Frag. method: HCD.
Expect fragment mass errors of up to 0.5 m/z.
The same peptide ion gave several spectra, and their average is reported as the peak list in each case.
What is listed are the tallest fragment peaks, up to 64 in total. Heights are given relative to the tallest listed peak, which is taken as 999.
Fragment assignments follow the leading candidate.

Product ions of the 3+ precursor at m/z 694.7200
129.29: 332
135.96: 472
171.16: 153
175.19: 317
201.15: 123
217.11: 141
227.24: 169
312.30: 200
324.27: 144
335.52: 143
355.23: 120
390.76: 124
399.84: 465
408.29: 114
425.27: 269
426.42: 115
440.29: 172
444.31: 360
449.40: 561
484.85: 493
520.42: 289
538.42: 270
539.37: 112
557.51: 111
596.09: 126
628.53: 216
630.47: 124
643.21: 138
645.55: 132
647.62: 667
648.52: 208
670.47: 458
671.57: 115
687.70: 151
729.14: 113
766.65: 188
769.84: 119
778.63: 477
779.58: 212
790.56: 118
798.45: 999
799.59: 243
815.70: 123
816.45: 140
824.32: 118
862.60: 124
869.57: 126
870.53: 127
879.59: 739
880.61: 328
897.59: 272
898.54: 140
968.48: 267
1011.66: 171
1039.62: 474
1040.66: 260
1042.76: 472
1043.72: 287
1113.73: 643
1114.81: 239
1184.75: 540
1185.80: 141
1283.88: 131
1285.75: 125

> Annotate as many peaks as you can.
* 135.96 = immonium Y
* 175.19 = y1
* 312.30 = y2
* 399.84 = b7^2+
* 408.29 = y3-NH3
* 425.27 = y3
* 444.31 = b4
* 449.40 = b8^2+
* 484.85 = b9^2+
* 520.42 = b10^2+ or y4-H2O
* 538.42 = y4
* 539.37 = y4 M+1
* 643.21 = y11^2+
* 670.47 = b6
* 671.57 = b6 M+1
* 779.58 = y6
* 798.45 = b7
* 799.59 = b7 M+1
* 862.60 = y7-H2O
* 870.53 = y15^2+
* 879.59 = b8-H2O
* 880.61 = y7
* 968.48 = b9
* 1039.62 = b10
* 1040.66 = b10 M+1
* 1043.72 = y8

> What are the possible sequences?
DRATPEQVAAYTLKLLHR (secure)

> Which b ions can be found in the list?
b4, b6, b7, b8, b9 and b10.